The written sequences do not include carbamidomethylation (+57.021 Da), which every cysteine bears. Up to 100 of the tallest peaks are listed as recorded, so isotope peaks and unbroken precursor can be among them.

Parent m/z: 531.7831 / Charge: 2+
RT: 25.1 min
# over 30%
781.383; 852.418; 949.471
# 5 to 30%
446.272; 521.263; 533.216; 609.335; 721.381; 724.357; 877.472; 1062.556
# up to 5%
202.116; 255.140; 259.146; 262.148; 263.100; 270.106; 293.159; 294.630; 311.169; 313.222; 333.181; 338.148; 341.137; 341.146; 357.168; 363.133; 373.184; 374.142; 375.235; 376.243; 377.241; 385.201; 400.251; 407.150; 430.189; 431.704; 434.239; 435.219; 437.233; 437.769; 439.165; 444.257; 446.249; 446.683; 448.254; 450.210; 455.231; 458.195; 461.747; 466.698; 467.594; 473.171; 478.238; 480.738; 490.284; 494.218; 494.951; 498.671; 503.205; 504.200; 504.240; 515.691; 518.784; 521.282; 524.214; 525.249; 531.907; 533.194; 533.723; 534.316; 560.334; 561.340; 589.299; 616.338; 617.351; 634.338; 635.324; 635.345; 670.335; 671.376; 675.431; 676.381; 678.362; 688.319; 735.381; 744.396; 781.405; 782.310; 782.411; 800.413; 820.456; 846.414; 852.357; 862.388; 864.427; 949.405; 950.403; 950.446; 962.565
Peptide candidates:
1. LPAGDYALSR: almost certain
Monoisotopic mass: 1061.5506 Da; Intensity explained: 62%; Precursor neutral mass: 1061.552 Da
Assignments: 262.148 [y2]; 375.235 [y3]; 446.272 [y4]; 609.335 [y5]; 724.357 [y6]; 781.383 [y7]; 852.418 [y8]; 949.471 [y9]; 1062.556 [precursor]; 341.146 [int PAGD]

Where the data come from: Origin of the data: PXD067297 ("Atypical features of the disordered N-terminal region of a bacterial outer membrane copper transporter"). Source species: Caulobacter vibrioides NA1000. The sample: strain: NA1000; medium: PYE. Enzymatic digestion was performed using trypsin. MS/MS acquired on timsTOF Pro.